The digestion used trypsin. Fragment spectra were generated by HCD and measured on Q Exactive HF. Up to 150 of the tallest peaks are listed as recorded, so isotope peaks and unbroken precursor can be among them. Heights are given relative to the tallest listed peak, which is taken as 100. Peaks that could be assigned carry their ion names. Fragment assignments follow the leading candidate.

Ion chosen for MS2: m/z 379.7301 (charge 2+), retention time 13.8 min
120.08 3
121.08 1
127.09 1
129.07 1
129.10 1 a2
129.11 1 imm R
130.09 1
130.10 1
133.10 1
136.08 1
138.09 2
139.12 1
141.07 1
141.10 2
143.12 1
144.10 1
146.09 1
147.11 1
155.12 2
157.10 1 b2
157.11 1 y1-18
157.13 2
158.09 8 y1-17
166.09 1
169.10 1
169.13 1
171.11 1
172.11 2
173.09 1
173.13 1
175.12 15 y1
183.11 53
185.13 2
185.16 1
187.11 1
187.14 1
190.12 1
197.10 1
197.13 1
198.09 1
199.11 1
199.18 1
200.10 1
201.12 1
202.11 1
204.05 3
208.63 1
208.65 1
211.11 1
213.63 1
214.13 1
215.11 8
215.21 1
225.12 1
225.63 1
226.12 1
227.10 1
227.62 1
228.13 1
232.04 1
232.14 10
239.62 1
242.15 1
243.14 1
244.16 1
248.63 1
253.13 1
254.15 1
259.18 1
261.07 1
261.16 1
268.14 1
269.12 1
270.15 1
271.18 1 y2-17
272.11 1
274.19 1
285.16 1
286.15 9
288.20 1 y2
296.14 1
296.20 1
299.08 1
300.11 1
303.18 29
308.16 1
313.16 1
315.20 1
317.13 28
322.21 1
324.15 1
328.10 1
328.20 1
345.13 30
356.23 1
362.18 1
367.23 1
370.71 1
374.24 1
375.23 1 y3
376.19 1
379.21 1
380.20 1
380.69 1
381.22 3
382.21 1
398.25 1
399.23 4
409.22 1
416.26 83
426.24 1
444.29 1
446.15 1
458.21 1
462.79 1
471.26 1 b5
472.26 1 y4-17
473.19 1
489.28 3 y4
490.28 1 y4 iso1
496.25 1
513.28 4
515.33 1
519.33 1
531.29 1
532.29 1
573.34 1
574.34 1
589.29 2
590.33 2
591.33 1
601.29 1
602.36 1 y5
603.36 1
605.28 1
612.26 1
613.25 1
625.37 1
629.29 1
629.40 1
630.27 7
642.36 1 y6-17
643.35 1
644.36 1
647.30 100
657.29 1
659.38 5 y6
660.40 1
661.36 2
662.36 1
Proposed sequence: VGINSIR 0.45; else VGINSLR 0.45
These differ only by I and L, which have the same mass.